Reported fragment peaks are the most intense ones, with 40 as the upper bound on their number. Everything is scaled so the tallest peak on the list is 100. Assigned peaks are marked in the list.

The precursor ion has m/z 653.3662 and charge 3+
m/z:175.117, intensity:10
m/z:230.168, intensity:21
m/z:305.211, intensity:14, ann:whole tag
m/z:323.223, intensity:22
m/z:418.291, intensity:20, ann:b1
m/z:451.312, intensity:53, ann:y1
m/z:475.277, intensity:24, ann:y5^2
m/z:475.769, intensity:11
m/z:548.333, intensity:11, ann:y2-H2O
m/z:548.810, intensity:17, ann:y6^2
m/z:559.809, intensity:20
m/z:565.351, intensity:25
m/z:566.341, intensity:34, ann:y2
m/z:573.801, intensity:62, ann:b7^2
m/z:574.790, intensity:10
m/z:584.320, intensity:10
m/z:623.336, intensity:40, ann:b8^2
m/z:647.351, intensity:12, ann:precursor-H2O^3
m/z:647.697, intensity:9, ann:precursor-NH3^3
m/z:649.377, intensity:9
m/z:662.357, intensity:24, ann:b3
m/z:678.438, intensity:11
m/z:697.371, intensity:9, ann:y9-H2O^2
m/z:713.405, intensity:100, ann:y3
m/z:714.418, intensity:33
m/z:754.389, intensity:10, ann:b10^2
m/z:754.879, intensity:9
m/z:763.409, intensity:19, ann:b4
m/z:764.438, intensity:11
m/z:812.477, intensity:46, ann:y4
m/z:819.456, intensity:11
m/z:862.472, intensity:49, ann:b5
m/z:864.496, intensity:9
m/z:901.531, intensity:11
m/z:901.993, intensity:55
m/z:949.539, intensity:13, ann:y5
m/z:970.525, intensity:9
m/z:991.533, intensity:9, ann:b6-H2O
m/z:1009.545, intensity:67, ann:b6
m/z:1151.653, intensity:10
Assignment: [TMTpro]-IEDTVFHVFDK[TMTpro] - almost certain
Modifications: a TMTpro tag on the N-terminus and a TMTpro tag on K11; Calculated mass: 1957.0806 Da; Precursor error: -2.0 ppm; Backbone bonds with an ion: 9 of 10; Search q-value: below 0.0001; Order not fixed by the main ion series: E2-D3

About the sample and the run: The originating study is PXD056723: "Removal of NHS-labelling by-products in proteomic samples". Species listed for the study: Homo sapiens and Bos taurus. Sample conditions: strain: Expi293; material: cell line tryptic peptides; treatment: Tris quench. Proteolysis was carried out with trypsin. Measured on Orbitrap Ascend (HCD).